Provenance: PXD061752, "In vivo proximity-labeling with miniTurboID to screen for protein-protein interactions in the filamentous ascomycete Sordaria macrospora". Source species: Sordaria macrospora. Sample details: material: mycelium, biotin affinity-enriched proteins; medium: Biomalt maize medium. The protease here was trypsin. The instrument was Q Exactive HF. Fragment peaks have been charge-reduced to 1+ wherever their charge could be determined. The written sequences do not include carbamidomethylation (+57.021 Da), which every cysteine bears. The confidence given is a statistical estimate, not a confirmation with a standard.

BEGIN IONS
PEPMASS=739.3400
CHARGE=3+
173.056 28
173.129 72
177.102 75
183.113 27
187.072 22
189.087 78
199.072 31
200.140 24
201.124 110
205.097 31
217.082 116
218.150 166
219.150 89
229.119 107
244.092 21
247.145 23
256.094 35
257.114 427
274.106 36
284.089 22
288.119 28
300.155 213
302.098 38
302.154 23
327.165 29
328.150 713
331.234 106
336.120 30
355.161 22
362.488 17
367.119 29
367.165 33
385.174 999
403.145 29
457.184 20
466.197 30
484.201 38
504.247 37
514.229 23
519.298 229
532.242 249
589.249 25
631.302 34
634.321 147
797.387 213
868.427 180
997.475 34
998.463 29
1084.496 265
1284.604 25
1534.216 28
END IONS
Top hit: [+27.9949]-IDAGFVEGDTVSEAYDGMIAK
Assignment confidence: very likely
Modified residues: formylation on the N-terminus; Molecular formula: C96H146N22O36S; Calculated monoisotopic mass: 2214.9991 Da; Protein's organism: Sordaria macrospora; Residues the ladder does not order: I1-D2, E7-D9, T10-V11, G17-M18, A20-K21
Ion assignments:
- int GD, 173.06
- int GF-CO, 177.10
- int DA, 187.07
- int DT-CO, 189.09
- int DT-H2O, 199.07
- y2-H2O, 200.14
- y2-NH3, 201.12
- int GF, 205.10
- int DT, 217.08
- y2, 218.15
- int FV-CO, 219.15
- a2, 229.12
- int DAG, 244.09
- int FV, 247.15
- int GDT-H2O, 256.09
- b2, 257.11
- int GDT, 274.11
- int EGD-H2O, 284.09
- int SEA, 288.12
- a3, 300.16
- int EGD, 302.10
- int GMI, 302.15
- b3, 328.15
- y3, 331.23
- int YDG, 336.12
- b4-H2O, 367.17
- b4, 385.17
- int EGDT, 403.15
- a5, 504.25
- b5-H2O, 514.23
- y5, 519.30
- b5, 532.24
- b6, 631.30
- y6, 634.32
- y7, 797.39
- y8, 868.43
- y9, 997.48
- y10, 1084.50
- y12, 1284.60